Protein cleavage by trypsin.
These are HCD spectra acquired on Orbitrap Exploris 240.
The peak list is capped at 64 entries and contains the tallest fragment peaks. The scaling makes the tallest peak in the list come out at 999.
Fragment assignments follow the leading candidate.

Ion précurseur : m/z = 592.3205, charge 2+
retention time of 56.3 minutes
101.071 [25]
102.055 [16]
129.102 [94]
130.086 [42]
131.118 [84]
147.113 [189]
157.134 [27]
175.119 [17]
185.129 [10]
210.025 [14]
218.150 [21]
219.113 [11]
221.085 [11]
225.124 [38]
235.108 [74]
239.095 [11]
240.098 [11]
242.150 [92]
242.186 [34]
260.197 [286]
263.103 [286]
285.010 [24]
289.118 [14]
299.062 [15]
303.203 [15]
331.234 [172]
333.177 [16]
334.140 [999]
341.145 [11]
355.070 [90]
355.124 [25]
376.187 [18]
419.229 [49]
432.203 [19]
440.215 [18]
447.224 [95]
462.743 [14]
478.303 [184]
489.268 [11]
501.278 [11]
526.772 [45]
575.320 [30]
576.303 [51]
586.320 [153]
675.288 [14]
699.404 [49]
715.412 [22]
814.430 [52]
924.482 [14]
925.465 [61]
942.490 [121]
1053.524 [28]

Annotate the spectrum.
101.071 (immonium Q), 102.055 (immonium E), 129.102 (y1-H2O), 130.086 (y1-NH3), 147.113 (y1), 225.124 (b2-NH3), 242.150 (b2), 303.203 (y3), 341.145 (internal-PGEG), 440.215 (internal-PGEGV), 462.743 (y9-H2O++), 489.268 (y5), 526.772 (y10-H2O++), 586.320 (y6), 699.404 (y7), 814.430 (y8), 924.482 (y9-H2O), 925.465 (y9-NH3), 942.490 (y9), 1053.524 (y10-NH3)

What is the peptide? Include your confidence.
LQQDIPGEGVK [99%]

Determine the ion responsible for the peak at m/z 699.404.
m/z: 699.404 | Ion: y7 | Description: the last 7 residues (IPGEGVK), charge 1+

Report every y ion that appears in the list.
y1, y3, y5, y6, y7, y8 and y9.